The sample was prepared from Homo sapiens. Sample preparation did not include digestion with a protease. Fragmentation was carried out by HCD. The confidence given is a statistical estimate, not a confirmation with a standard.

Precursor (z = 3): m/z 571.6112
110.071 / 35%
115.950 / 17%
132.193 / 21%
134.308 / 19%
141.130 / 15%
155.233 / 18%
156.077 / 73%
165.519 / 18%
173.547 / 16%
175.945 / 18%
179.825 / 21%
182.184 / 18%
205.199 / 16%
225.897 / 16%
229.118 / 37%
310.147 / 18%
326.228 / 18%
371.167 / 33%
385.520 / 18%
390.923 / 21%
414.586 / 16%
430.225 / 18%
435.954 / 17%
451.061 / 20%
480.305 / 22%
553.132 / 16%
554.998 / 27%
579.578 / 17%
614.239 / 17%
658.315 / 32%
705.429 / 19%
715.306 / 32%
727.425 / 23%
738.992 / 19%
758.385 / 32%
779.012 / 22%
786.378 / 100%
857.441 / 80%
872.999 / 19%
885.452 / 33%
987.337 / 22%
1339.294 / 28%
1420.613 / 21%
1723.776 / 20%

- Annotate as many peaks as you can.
  * 110.071 = immonium H
* 156.077 = y1
* 229.118 = b2
* 371.167 = y3
* 658.315 = b6
* 715.306 = y6
* 758.385 = a7
* 786.378 = b7
* 885.452 = b8

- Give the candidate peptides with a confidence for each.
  {"VETRDGQVINETSQH": "very high, 99%"}

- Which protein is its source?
  Vimentin (VIM, P08670), residues 447 to 461.

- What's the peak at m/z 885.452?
  The peak at m/z 885.452 is assigned to b8, which represents the first 8 residues (VETRDGQV), charge 1+.

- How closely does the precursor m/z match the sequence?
  We calculate m/z 571.6115, so the error is -0.4 ppm.